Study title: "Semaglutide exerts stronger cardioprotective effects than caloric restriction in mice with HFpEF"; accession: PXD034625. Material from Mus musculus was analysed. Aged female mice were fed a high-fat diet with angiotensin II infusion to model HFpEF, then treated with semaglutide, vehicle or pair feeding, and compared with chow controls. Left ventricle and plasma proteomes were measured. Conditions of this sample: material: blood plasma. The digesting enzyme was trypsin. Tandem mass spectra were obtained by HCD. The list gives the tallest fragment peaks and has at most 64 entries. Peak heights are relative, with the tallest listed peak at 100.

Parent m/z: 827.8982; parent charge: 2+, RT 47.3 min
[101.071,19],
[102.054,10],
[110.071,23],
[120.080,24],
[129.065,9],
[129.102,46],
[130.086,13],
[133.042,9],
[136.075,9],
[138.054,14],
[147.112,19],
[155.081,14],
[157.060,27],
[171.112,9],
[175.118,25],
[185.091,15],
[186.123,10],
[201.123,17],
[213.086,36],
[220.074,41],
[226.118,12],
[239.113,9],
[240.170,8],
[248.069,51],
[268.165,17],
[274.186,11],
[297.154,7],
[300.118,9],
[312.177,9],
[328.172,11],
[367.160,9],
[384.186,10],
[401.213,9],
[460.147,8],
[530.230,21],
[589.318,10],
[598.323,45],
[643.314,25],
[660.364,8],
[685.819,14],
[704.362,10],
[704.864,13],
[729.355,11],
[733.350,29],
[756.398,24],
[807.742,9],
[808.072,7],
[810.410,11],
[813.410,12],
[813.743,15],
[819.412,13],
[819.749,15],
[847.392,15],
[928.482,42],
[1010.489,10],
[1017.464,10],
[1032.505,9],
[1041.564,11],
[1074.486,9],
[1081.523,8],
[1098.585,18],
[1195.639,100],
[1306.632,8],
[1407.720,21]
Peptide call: C[Carbamidomethyl]SPDPGLTALLSDH[Oxidation]R - 70%
Observed mass: 1653.782 Da
Matched peaks:
110.071: imm(H)
133.042: a1
155.081: int. PG
171.112: int. GL
175.118: y1
185.091: int. SP
201.123: int. LS
213.086: int. PD
220.074: a2
248.069: b2
268.165: int. PGL
300.118: int. SPD
328.172: y2
367.160: int. PDPG
460.147: b4
530.230: y4
589.318: y11-H2O++
598.323: y11++
643.314: y5
704.362: y13++
704.864: y13++ isotope
756.398: y6
810.410: y7-NH3
928.482: y8
1041.564: y9
1098.585: y10
1195.639: y11
1407.720: y13